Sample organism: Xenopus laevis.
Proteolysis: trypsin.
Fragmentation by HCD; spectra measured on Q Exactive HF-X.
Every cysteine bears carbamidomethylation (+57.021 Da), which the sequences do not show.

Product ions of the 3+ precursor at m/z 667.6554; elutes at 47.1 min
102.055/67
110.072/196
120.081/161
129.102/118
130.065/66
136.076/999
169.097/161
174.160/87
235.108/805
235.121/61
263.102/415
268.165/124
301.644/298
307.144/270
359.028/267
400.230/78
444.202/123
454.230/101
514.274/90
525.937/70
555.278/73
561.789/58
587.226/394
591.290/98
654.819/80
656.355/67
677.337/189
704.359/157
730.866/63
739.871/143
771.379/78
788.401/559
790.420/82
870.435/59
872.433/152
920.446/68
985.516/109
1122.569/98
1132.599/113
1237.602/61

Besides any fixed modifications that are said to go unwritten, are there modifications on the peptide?
Nope.

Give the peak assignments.
110.072: imm(H), 120.081: imm(F), 129.102: y1-H2O, 136.076: imm(Y), 169.097: int PA, 235.108: a2, 263.102: b2, 268.165: int PAV, 307.144: y2, 444.202: y3, 454.230: int PAVAD, 525.937: y14+++, 561.789: y9++, 591.290: int PAVADH, 654.819: y11++, 656.355: y5, 704.359: y12++, 730.866: y13-H2O++, 739.871: y13++, 771.379: y6, 788.401: y14++, 872.433: y7, 985.516: y8, 1122.569: y9, 1237.602: y10

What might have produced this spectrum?
  DFYPAVADHLTDVLHCK (firm, 99%)